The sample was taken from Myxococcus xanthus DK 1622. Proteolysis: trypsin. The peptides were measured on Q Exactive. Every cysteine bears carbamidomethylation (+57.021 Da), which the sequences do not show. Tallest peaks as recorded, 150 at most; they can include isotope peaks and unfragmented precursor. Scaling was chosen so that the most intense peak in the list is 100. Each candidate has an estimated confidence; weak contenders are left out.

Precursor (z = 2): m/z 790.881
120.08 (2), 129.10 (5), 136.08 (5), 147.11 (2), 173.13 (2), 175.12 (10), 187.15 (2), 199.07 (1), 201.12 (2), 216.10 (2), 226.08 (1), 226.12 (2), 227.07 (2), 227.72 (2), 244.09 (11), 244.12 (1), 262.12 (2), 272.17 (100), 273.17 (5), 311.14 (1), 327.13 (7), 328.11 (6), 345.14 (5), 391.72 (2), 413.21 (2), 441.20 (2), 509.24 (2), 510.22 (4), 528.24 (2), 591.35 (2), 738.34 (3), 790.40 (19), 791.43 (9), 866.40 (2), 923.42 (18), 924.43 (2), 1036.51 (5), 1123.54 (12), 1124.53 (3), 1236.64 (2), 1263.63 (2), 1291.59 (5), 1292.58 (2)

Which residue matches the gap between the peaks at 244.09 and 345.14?
Gap of 101.05 observed, consistent with residue mass 101.05 for threonine (T).

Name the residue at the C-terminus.
It is arginine (R).

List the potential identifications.
QDTLSLGQSYTDPR
Confidence in the match: high
Other candidates: none close

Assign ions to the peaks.
136.08 imm(Y)
173.13 internal LS-CO
175.12 y1
201.12 internal LS
216.10 a2
226.08 b2-H2O
227.07 b2-NH3
244.09 b2
272.17 y2
273.17 y2 isotope
327.13 b3-H2O
328.11 b3-NH3
345.14 b3
441.20 b4-NH3
528.24 b5-NH3
738.34 y6
866.40 y7
923.42 y8
924.43 y8 isotope
1036.51 y9
1123.54 y10
1124.53 y10 isotope
1236.64 y11
1291.59 b12-H2O
1292.58 b12-H2O isotope